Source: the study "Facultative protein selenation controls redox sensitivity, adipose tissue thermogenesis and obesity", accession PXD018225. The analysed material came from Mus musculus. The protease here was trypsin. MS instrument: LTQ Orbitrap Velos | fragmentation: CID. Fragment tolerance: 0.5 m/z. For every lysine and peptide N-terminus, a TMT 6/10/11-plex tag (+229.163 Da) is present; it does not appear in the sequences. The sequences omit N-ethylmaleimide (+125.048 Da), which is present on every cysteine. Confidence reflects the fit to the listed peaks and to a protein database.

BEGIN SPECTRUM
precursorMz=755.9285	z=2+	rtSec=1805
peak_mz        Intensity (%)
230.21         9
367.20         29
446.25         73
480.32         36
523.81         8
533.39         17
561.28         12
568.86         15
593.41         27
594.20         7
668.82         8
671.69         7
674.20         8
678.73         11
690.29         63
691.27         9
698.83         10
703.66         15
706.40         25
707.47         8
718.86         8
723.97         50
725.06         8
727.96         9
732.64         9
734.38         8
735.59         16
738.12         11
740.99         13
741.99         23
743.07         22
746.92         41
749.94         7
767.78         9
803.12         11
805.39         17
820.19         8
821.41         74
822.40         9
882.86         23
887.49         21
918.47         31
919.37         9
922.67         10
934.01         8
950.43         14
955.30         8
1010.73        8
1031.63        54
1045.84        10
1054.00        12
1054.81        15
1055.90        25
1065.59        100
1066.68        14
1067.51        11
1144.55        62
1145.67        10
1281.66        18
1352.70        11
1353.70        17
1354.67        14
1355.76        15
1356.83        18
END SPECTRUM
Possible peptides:
#1 HLLLDEDALSR - 99%
Mods: only the fixed ones
Calculated monoisotopic mass: 1509.8354 Da
Precursor mass error: +4.7 ppm
Share of listed intensity explained: 59%
Protein: Peroxisomal ATPase PEX6 (Pex6, Q99LC9)
Precursor neutral mass: 1509.842 Da
Interpreted peaks:
  367.20 b1
  446.25 y4
  480.32 b2
  533.39 b7 2+
  561.28 y5
  568.86 b8 2+
  593.41 b3
  668.82 b10 2+
  690.29 y6
  691.27 y6 isotope
  706.40 b4
  707.47 b4 isotope
  746.92 prec-H2O 2+
  805.39 y7
  821.41 b5
  822.40 b5 isotope
  918.47 y8
  919.37 y8 isotope
  950.43 b6
  1031.63 y9
  1065.59 b7
  1066.68 b7 isotope
  1144.55 y10
  1145.67 y10 isotope